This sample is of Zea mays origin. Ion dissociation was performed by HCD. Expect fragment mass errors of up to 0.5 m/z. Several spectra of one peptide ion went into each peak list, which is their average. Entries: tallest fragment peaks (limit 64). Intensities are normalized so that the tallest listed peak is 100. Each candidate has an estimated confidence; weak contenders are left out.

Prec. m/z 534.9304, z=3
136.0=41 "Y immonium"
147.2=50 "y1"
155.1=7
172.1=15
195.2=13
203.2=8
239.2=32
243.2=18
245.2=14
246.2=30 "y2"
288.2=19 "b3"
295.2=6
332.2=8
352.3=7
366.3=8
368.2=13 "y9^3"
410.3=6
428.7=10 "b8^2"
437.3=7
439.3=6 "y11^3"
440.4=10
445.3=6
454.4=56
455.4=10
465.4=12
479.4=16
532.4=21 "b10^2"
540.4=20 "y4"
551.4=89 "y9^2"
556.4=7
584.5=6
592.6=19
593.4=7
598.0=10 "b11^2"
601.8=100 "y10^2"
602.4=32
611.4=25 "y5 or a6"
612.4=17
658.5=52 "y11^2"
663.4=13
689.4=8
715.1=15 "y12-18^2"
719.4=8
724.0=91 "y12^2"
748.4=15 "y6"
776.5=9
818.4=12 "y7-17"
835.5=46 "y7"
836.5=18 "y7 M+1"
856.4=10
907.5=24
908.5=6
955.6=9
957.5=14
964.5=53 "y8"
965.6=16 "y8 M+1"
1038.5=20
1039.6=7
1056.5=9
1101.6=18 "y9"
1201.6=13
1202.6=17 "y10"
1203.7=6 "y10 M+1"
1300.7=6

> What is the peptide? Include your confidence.
#1 GVMLTHESHAMYVK 99%

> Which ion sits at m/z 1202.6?
The peak at m/z 1202.6 comes from y10, that is, the last 10 residues (THESHAMYVK), charge 1+.

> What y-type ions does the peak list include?
y1, y2, y4, y6, y7, y8, y9, y10, y11 and y12.

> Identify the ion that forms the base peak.
m/z 601.8 represents y10^2, namely the last 10 residues (THESHAMYVK), charge 2+.

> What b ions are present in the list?
b3, b8, b10 and b11.